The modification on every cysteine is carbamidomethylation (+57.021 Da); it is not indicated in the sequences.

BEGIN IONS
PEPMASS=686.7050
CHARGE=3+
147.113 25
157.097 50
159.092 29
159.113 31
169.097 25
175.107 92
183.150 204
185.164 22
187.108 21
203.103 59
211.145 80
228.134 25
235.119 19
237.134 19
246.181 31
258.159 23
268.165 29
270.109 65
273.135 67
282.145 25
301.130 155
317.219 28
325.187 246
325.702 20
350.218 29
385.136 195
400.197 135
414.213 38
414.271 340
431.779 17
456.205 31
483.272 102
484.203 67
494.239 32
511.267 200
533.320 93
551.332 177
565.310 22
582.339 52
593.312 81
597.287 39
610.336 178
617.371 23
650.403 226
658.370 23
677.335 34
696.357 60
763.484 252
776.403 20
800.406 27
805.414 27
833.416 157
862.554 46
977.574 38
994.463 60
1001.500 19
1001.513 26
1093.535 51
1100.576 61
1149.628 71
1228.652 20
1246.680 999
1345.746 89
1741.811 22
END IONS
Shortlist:
1. TTPINWVPGDDVIVHPAVK (prob. 99%)
Chemical formula: C95H148N24O27; Calculated monoisotopic mass: 2057.0946 Da; Precursor error: -0.7 ppm; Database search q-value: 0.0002; Protein match: Thioredoxin domain-containing protein (BJF96_g930, A0A2J8EDF3); Residues: 179-197; Protein's organism: Verticillium dahliae; Observed mass: 2057.093 Da
Peak labels: 147.113 y1; 246.181 y2; 317.219 y3; 159.113 y3 2+; 414.271 y4; 551.332 y5; 650.403 y6; 325.702 y6 2+; 763.484 y7; 862.554 y8; 431.779 y8 2+; 977.574 y9; 1149.628 y11; 1246.680 y12; 1345.746 y13; 203.103 b2; 282.145 b3-H2O; 175.107 a2; 169.097 int PA; 183.150 int PI-CO; 211.145 int PI; 228.134 int IN; 235.119 int HP; 237.134 int VH; 268.165 int PAV; 270.109 int PGD; 273.135 int NW-CO; 301.130 int NW; 325.187 int PIN; 350.218 int IVH; 385.136 int PGDD; 400.197 int NWV; 414.213 int INW; 484.203 int PGDDV; 511.267 int PINW; 597.287 int PGDDVI; 610.336 int PINWV; 159.092 W immonium

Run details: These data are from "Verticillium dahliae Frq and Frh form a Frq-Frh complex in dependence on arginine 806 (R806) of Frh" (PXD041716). The sample comes from Verticillium dahliae JR2. Experimental condition: strain: JR2; material: mycelium; medium: simulated xylem medium; time: 2 days; extract: GFP pull-down eluate. Proteins were digested with trypsin. Instrument = Q Exactive HF. These are deconvoluted peaks, so an ion of higher charge, the precursor included, can appear at its 1+ m/z.